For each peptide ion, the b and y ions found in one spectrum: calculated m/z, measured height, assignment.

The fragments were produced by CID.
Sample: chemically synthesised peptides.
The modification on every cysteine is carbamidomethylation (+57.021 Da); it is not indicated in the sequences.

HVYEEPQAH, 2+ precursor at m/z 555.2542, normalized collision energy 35
(156.077 10) y(1)
(226.616 10) y(4)^2
(227.114 40) y(2)
(237.135 450) b(2)
(355.172 10) y(3)
(400.198 60) b(3)
(442.201 30) b(7)^2
(452.225 220) y(4)
(477.719 30) b(8)^2
(486.725 10) y(8)^2
(529.241 120) b(4)
(581.268 90) y(5)
(658.283 200) b(5)
(710.310 90) y(6)
(755.336 70) b(6)
(873.374 1000) y(7)
(883.394 70) b(7)
(954.432 240) b(8)
(972.442 130) y(8)

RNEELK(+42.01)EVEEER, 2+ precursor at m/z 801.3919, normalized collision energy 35
(271.151 70) b(2)
(304.162 510) y(2)
(395.682 20) y(6)^2
(400.194 170) b(3)
(433.204 270) y(3)
(471.238 40) b(7)^2
(480.735 20) y(7)^2
(520.772 80) b(8)^2
(529.237 310) b(4)
(562.247 60) y(4)
(585.293 30) b(9)^2
(601.799 20) y(9)^2
(642.321 100) b(5)
(649.815 20) b(10)^2
(661.315 450) y(5)
(666.320 20) y(10)^2
(714.336 30) b(11)^2
(723.341 20) y(11)^2
(790.358 100) y(6)
(812.426 180) b(6)
(941.469 690) b(7)
(960.463 120) y(7)
(1040.537 290) b(8)
(1073.547 450) y(8)
(1169.580 650) b(9)
(1202.590 320) y(9)
(1298.622 1000) b(10)
(1331.633 160) y(10)
(1427.665 580) b(11)
(1445.675 290) y(11)

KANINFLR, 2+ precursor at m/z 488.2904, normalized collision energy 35
(175.119 185) y(1)
(200.139 92) b(2)
(271.158 31) b(5)^2
(288.203 123) y(2)
(314.182 31) b(3)
(331.703 15) y(5)^2
(344.692 15) b(6)^2
(388.724 31) y(6)^2
(401.235 46) b(7)^2
(424.243 62) y(7)^2
(427.266 108) b(4)
(435.271 215) y(3)
(541.309 46) b(5)
(549.314 554) y(4)
(662.398 231) y(5)
(688.378 62) b(6)
(776.441 646) y(6)
(801.462 123) b(7)
(847.478 1000) y(7)

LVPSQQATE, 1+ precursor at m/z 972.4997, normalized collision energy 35
(576.262 10) y(5)
(653.362 40) b(6)
(724.399 80) b(7)
(760.347 1000) y(7)
(825.446 70) b(8)